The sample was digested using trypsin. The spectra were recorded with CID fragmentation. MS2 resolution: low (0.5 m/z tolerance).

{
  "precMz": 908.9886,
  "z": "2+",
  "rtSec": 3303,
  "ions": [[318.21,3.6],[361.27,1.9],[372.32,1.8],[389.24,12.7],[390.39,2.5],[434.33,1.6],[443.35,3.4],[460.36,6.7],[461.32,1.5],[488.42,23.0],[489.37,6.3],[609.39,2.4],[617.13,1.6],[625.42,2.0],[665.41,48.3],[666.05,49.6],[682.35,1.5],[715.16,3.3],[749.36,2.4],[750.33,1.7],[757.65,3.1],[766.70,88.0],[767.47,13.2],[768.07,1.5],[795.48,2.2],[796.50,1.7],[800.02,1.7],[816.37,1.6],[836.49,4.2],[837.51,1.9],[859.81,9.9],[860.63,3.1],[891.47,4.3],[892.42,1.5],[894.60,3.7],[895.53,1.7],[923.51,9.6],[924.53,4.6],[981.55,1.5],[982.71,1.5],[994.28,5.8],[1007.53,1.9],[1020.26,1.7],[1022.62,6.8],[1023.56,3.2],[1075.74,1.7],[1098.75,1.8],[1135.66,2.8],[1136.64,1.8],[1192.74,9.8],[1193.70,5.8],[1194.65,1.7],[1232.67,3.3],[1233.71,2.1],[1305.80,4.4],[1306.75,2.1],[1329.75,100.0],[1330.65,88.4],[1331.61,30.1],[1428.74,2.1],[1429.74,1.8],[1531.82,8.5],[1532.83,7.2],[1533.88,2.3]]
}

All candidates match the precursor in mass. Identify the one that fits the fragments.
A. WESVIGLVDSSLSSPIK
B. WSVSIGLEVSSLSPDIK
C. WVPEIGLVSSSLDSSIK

Selected: C, WVPEIGLVSSSLDSSIK. Count the b and y ions that match: 1 for A, 2 for B and 16 for C.

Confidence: confident, 99%
Fragment annotation: y4 = 434.33; y7 = 749.36; y8 = 836.49; y9 = 923.51; y10 = 1022.62; y11 = 1135.66; y12 = 1192.74; y13 = 1305.80; y15 = 1531.82; y15++ = 766.70; b5 = 625.42; b7 = 795.48; b8 = 894.60; y15-H2O++ = 757.65; y8 iso1 = 837.51; b8 iso1 = 895.53; y9 iso1 = 924.53; y10 iso1 = 1023.56; y11 iso1 = 1136.64; y12 iso1 = 1193.70; y13 iso1 = 1306.75; y15 iso1 = 1532.83